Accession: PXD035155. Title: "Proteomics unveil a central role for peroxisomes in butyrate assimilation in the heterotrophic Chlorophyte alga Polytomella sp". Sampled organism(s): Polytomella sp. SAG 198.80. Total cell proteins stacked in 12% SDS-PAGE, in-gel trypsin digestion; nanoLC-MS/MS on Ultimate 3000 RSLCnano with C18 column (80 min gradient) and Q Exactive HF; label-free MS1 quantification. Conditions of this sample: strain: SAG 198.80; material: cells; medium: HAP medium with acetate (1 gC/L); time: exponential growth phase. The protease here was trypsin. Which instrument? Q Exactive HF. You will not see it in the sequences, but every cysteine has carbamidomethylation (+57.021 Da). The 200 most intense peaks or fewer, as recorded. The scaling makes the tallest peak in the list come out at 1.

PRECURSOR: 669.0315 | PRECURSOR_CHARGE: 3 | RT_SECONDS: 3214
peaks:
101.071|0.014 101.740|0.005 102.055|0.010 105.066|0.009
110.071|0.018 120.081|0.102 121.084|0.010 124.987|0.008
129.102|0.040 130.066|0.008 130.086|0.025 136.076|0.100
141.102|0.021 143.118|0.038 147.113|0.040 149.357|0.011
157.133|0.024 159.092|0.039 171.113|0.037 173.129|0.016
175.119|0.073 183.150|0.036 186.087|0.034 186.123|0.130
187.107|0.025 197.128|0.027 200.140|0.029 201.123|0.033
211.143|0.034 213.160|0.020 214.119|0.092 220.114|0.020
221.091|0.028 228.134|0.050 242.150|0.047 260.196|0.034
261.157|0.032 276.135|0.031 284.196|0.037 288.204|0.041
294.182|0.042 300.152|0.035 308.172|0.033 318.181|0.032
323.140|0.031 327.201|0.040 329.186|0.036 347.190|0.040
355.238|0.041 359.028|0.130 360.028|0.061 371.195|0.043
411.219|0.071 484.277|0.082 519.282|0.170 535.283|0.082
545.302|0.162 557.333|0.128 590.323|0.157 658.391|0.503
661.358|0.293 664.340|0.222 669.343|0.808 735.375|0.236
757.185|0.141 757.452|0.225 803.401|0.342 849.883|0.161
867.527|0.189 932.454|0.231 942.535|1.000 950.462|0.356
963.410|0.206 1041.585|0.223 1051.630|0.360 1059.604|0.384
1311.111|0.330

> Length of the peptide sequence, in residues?
It contains 18 residues.

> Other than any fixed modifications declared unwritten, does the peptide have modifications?
No modification to report.

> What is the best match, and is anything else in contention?
VAHENIASQLGQVLQELR (near certain, 99%)

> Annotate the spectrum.
175.119 = y1; 288.204 = y2; 545.302 = y4; 658.391 = y5; 757.452 = y6; 942.535 = y8; 171.113 = b2; 308.172 = b3; 276.135 = b5^2+; 664.340 = b6; 735.375 = b7; 950.462 = b9; 932.454 = b9-18; 143.118 = a2; 371.195 = int LQE; 484.277 = int LQEL; 101.071 = imm Q; 102.055 = imm E; 110.071 = imm H